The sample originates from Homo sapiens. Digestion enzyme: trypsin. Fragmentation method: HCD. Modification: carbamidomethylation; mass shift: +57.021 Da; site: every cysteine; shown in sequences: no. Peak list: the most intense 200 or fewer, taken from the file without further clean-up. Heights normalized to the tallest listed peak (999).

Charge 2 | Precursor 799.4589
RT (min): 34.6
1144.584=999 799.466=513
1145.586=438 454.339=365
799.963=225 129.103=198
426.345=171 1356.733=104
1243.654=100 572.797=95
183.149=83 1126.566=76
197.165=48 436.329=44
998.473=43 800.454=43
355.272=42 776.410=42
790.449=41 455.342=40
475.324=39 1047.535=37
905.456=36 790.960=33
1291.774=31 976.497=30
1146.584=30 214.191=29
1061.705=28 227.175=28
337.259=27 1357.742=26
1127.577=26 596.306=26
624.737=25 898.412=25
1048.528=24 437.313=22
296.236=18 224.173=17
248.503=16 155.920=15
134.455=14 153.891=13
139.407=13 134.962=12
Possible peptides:
- KLLVPAAEGEDSLKK 0.99
Mods: none
Calculated mass: 1596.9087 Da
Share of listed intensity explained: 88%
Protein match: KH domain-containing RNA-binding protein QKI (QKI, Q96PU8)
Position in protein: 177-191
Species: Homo sapiens
Ions assigned:
129.103	y1-H2O
214.191	a2
224.173	b2-H2O
227.175	internal LL
337.259	b3-H2O
355.272	b3
426.345	a4
436.329	b4-H2O
437.313	b4-NH3
454.339	b4
455.342	b4 M+1
475.324	y4
572.797	y11++
776.410	y7
790.449	parent-H2O++
799.466	parent++
799.963	parent++ M+1
905.456	y8
976.497	y9
1047.535	y10
1126.566	y11-H2O
1127.577	y11-H2O M+1
1144.584	y11
1145.586	y11 M+1
1146.584	y11 M+2
1243.654	y12
1356.733	y13
1357.742	y13 M+1